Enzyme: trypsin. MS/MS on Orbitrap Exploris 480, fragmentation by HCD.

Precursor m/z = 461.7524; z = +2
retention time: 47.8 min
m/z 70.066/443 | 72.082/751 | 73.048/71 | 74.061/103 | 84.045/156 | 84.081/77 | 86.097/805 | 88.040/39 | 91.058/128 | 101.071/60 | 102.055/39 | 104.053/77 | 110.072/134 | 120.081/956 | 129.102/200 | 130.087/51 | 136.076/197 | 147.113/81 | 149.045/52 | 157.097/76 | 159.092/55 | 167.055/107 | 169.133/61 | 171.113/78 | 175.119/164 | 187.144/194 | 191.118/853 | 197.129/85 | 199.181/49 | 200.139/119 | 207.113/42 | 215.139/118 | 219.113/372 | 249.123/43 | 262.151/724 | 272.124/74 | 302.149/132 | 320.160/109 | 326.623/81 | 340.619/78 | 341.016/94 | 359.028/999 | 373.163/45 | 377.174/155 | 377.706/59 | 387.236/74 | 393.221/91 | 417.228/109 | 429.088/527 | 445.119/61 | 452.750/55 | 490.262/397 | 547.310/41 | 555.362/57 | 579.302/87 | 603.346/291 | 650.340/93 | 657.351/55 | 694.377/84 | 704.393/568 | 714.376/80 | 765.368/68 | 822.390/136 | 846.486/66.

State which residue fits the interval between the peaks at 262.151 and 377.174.
They sit 115.023 apart, and that matches aspartate (D) (residue mass 115.027).

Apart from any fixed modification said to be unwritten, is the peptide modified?
No, none.

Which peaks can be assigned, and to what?
74.061 is imm. T, 86.097 is imm. L/I, 88.040 is imm. D, 120.081 is imm. F, 175.119 is y1, 187.144 is int. TL-CO, 191.118 is a2, 197.129 is int. TL-H2O, 215.139 is int. TL, 219.113 is b2, 249.123 is int. FT, 262.151 is y2, 302.149 is b3-H2O, 320.160 is b3, 377.174 is y3, 417.228 is y7-H2O^2+, 452.750 is prec-H2O^2+, 490.262 is y4, 603.346 is y5, 704.393 is y6

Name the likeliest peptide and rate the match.
AFTLIDSR
Est. probability: 0.99

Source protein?
Probable GTP-binding protein EngB (engB, A1B0E6), residues 130 to 137.

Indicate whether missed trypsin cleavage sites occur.
No, none.

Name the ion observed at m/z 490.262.
That's y4 at m/z 490.262, in other words the last 4 residues (IDSR), charge 1+.